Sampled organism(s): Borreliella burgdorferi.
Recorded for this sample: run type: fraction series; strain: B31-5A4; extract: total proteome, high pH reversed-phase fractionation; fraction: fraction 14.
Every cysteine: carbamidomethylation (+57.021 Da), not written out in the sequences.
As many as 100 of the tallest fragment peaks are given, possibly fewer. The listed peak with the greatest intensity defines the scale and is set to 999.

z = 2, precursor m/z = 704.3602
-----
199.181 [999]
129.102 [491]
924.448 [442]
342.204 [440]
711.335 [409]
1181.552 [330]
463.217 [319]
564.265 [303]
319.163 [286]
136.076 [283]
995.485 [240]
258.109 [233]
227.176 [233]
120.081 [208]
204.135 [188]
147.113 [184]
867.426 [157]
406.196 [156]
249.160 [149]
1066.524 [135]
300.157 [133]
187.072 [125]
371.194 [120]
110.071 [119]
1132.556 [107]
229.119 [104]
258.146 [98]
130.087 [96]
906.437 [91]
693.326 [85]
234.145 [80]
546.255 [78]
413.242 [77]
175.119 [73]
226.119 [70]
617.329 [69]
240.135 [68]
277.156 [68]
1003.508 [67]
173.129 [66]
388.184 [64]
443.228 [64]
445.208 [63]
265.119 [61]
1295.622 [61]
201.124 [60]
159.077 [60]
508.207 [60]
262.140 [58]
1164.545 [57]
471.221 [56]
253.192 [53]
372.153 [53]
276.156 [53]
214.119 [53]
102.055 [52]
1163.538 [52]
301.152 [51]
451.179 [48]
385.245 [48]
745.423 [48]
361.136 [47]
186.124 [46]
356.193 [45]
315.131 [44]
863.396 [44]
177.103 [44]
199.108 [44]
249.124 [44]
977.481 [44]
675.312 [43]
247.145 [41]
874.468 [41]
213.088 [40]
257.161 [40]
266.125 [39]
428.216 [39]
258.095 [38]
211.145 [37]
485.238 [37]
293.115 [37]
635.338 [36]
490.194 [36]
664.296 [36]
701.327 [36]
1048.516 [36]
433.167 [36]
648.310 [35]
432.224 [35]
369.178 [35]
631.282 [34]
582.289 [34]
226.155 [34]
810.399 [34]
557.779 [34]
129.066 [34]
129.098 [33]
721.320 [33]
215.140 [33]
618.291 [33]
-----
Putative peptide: LIDAAGGVFTGSN(+0.98)GK (secure)
Modified residues: deamidation on N13
Theoretical neutral mass: 1406.7042 Da
Precursor mass error: +1.2 ppm
Matched intensity: 71%
Residues the ladder does not order: none
Fragment ions:
* 147.113 = y1
* 204.135 = y2
* 319.163 = y3
* 406.196 = y4
* 463.217 = y5
* 564.265 = y6
* 711.335 = y7
* 810.399 = y8
* 867.426 = y9
* 924.448 = y10
* 995.485 = y11
* 1066.524 = y12
* 1181.552 = y13
* 227.176 = b2
* 342.204 = b3
* 413.242 = b4
* 129.102 = y1-18
* 130.087 = y1-17
* 186.124 = y2-18
* 301.152 = y3-18
* 388.184 = y4-18
* 445.208 = y5-18
* 546.255 = y6-18
* 693.326 = y7-18
* 906.437 = y10-18
* 977.481 = y11-18
* 1048.516 = y12-18
* 1163.538 = y13-18
* 199.181 = a2
* 385.245 = a4
* 129.066 = int. AG
* 159.077 = int. TG
* 187.072 = int. DA
* 201.124 = int. ID-28
* 214.119 = int. GGV
* 229.119 = int. ID
* 247.145 = int. VF
* 249.124 = int. FT
* 258.109 = int. DAA
* 300.157 = int. IDA
* 315.131 = int. DAAG
* 361.136 = int. TGSN(+0.98)
* 371.194 = int. IDAA
* 120.081 = imm(F)
* 1164.545 = y13-18 M+1